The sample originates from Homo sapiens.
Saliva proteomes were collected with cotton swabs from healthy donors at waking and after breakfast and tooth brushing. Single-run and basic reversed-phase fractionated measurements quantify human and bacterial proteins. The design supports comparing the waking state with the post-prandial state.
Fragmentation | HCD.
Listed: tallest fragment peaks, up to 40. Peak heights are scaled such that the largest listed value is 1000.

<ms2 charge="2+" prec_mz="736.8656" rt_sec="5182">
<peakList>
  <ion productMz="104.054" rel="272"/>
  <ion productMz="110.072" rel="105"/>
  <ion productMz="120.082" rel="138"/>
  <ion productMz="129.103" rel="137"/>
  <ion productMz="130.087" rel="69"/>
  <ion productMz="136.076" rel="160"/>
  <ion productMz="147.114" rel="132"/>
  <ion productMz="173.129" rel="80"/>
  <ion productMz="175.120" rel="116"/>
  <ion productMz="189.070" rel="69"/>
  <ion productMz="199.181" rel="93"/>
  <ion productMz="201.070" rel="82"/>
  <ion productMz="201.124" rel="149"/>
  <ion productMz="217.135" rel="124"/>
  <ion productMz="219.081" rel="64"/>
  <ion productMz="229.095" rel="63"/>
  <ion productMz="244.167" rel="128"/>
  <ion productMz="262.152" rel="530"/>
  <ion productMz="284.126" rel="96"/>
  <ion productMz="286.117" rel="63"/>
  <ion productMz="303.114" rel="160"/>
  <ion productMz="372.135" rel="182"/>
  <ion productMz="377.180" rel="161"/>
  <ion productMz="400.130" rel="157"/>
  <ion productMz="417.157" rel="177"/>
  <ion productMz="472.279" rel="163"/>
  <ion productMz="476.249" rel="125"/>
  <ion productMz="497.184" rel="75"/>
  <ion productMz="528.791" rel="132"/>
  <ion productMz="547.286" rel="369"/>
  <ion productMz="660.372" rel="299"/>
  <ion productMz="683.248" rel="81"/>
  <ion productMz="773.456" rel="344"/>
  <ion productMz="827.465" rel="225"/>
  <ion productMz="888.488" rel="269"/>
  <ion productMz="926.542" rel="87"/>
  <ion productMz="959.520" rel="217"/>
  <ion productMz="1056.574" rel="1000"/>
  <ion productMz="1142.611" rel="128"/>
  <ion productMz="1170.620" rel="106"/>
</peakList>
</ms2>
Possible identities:
1. MGNNPADLLAVDSR 99%
Mods: none
Share of listed intensity explained: 68%
Source protein: Desmoglein-1 (DSG1, Q02413)
Residues: 425-438
Organism: Homo sapiens
Measured neutral mass: 1471.717 Da
What each peak is: {"104.054": "imm M", "175.120": "y1", "189.070": "b2", "229.095": "NN internal", "262.152": "y2", "284.126": "PAD internal", "286.117": "GNN internal", "303.114": "b3", "377.180": "y3", "400.130": "b4-NH3", "417.157": "b4", "476.249": "y4", "497.184": "b5-NH3", "528.791": "y10^2", "547.286": "y5", "660.372": "y6", "683.248": "b7-NH3", "773.456": "y7", "888.488": "y8", "959.520": "y9", "1056.574": "y10", "1170.620": "y11"}